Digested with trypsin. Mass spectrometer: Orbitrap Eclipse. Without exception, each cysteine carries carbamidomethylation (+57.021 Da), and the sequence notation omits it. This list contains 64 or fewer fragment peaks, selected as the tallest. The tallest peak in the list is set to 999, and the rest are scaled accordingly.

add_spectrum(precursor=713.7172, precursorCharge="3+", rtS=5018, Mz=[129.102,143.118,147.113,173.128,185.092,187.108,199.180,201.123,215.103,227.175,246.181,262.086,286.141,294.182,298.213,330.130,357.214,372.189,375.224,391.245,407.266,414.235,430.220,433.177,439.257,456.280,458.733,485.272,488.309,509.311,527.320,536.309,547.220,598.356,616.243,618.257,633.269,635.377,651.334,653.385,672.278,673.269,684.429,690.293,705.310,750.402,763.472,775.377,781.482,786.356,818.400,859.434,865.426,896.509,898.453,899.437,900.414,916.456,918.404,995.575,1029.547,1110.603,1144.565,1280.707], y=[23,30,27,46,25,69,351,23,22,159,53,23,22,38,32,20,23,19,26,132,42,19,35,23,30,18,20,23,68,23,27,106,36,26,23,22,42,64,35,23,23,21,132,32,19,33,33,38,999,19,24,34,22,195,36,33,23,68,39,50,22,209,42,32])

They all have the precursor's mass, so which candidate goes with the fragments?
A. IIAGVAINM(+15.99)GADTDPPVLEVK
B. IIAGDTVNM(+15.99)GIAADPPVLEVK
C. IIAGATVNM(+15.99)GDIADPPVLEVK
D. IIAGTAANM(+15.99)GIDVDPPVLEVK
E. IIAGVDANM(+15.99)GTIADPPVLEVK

(D)
Number of matched b and y ions: 10 for A, 10 for B, 11 for C, 20 for D and 11 for E.

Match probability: 99%
Assigned peaks: 129.102 -> y1-H2O, 147.113 -> y1, 187.108 -> internal DV-CO, 199.180 -> a2, 215.103 -> internal DV, 227.175 -> b2, 246.181 -> y2, 262.086 -> internal NM(+15.99), 286.141 -> internal GID, 294.182 -> internal PPV, 298.213 -> b3, 330.130 -> internal DVD, 357.214 -> y3-H2O, 375.224 -> y3, 391.245 -> y7^2+, 407.266 -> internal PPVL, 433.177 -> internal M(+15.99)GID, 439.257 -> internal PVLE, 456.280 -> b5, 488.309 -> y4, 509.311 -> b6-H2O, 527.320 -> b6, 536.309 -> internal PPVLE, 598.356 -> b7, 635.377 -> internal PPVLEV, 684.429 -> y6, 763.472 -> y7-H2O, 781.482 -> y7, 859.434 -> b9, 896.509 -> y8, 898.453 -> b10-H2O, 899.437 -> b10-NH3, 916.456 -> b10, 995.575 -> y9, 1029.547 -> b11, 1110.603 -> y10, 1144.565 -> b12, 1280.707 -> y12